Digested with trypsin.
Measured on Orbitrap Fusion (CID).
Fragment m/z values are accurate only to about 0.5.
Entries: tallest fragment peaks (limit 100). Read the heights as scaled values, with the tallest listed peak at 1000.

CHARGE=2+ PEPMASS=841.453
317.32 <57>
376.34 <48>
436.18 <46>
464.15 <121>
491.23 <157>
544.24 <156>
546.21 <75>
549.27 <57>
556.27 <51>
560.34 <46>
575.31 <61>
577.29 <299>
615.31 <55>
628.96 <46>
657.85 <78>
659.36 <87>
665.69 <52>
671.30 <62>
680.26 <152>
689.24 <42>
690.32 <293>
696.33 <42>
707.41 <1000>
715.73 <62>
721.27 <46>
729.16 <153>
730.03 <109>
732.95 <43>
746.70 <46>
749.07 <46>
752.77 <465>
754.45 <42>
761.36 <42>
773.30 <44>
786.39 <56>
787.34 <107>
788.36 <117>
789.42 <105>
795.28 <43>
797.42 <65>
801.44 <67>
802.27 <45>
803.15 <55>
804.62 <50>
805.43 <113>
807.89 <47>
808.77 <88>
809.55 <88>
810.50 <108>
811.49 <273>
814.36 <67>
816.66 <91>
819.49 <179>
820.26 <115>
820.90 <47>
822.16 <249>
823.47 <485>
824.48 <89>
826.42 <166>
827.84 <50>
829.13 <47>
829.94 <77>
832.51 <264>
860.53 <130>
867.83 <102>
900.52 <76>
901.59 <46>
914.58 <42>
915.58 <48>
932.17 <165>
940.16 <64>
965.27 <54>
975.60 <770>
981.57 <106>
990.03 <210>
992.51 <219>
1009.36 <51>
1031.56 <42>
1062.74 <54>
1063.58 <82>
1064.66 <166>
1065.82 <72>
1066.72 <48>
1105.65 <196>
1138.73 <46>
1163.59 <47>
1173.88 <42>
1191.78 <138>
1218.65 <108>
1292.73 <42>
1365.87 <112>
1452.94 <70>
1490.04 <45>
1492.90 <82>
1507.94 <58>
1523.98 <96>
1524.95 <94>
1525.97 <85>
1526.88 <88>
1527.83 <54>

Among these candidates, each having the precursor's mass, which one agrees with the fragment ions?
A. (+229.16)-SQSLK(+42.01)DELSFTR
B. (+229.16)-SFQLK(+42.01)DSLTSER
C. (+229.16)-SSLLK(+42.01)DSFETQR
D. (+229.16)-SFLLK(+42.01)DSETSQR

D
b and y ions matched to peaks: 7 for A, 8 for B, 8 for C and 18 for D.

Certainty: 0.99
Assigned peaks: 317.32 b1, 436.18 a2, 464.15 b2, 491.23 y4, 549.27 a3, 577.29 b3, 689.24 y6-H2O, 690.32 b4 or y6-NH3, 707.41 y6, 822.16 y7, 860.53 b5, 975.60 b6, 992.51 y8, 1062.74 b7, 1105.65 y9, 1163.59 a8, 1191.78 b8, 1218.65 y10, 1292.73 b9, 1365.87 y11, 1507.94 b11